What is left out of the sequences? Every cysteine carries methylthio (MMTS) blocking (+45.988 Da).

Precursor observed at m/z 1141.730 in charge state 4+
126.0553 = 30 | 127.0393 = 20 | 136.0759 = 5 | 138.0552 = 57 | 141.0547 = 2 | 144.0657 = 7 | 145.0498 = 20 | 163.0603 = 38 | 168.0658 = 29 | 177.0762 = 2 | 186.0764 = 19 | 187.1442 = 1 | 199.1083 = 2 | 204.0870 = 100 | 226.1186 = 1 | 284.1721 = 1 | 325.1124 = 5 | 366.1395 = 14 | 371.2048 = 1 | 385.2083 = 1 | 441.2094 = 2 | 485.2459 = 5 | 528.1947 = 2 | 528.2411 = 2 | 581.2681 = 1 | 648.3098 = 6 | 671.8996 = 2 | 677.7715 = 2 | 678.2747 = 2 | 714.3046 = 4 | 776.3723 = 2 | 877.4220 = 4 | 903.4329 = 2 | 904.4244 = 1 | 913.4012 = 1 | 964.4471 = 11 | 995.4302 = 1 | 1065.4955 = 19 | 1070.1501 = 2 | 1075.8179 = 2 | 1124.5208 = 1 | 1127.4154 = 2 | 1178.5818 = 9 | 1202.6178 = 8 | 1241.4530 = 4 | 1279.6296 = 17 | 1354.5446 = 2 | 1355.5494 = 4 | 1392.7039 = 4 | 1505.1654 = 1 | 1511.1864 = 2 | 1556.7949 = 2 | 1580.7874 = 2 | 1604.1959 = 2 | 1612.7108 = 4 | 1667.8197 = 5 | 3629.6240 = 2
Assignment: TPQNSADCTYN[Glycan:HexNAc2Hex7]LSSTLTLTSTQYNSHK selected as M+2
Estimated probability: 0.90
PTMs: an N-glycan of composition HexNAc2Hex7 on N11
Elemental formula: C183H293N37O93S2
Calculated mass: 4560.8777 Da
Bond coverage: 19 of 26
Order taken from the database: T1-P2, Q3-N4, A6-D7, C8-Y10, S14-T15, H26-K27
Ion assignments: 136.08 (immonium Y), 138.06 (HexNAc fragment), 144.07 (HexNAc fragment), 168.07 (HexNAc-2H2O), 186.08 (HexNAc-H2O), 199.11 (b2), 204.09 (HexNAc), 226.12 (internal PQ), 284.17 (y2), 366.14 (HexHexNAc), 371.20 (y3), 441.21 (b4), 485.25 (y4), 528.19 (Hex2HexNAc), 528.24 (b5), 581.27 (b6-H2O), 648.31 (y5), 714.30 (b7), 776.37 (y6), 877.42 (y7), 964.45 (y8), 1065.50 (y9), 1127.42 (b10), 1178.58 (y10), 1241.45 (b11), 1279.63 (y11), 1354.54 (b12), 1355.55 (b12 isotope), 1392.70 (y12), 1511.19 (Y0++), 1580.79 (y14), 1612.71 (Y1++), 1667.82 (y15)

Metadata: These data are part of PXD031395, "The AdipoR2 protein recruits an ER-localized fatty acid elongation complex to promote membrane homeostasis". The study's record names Caenorhabditis elegans and Homo sapiens. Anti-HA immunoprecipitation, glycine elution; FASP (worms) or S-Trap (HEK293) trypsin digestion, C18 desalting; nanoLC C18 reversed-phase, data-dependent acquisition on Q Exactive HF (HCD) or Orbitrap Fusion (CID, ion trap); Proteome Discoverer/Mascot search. Recorded for this sample: strain: HEK293; material: cells; genotype: HA::AdipoR2 stable expression; extract: anti-HA immunoprecipitate; method: Q Exactive HF, HCD. Proteins were cut into peptides with trypsin. The fragmentation method was HCD.